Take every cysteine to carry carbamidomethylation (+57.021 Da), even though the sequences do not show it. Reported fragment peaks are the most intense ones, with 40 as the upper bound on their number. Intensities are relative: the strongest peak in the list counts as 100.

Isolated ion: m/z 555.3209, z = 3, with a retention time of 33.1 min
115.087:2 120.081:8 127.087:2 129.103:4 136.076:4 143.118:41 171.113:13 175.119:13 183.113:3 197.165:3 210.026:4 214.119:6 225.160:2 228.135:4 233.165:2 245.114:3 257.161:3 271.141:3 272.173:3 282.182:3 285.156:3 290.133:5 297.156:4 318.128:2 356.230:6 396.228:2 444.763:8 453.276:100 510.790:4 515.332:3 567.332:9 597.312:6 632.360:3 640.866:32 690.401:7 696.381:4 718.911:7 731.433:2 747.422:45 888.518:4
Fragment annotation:
175.119 y1+ +R
515.332 y5+
453.276 y8++ +PHR
510.790 y9++ +D
567.332 y10++ +L
640.866 y11++ +F
690.401 y12++ +V
718.911 y13++ +G
747.422 y14++ +G
171.113 b2+ +GL
228.135 b3+ +G
285.156 b4+ +G
257.161 y2-NH3+
888.518 y8-NH3+
444.763 y8-NH3++
632.360 y11-NH3++
143.118 a2+
214.119 internal GGV
120.081 immonium F
Proposed sequence: GLGGVFLDPHRGAIVR (99%)
Bonds covered: 9 of 15; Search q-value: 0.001; Observed mass: 1662.941 Da; Stretches of unproven order: G1-L2, P9-R11, G12-V15

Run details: The sample was prepared from Candidatus Nitrospira inopinata. The digest was prepared with trypsin. Acquisition details: instrument Q Exactive HF, fragmentation HCD.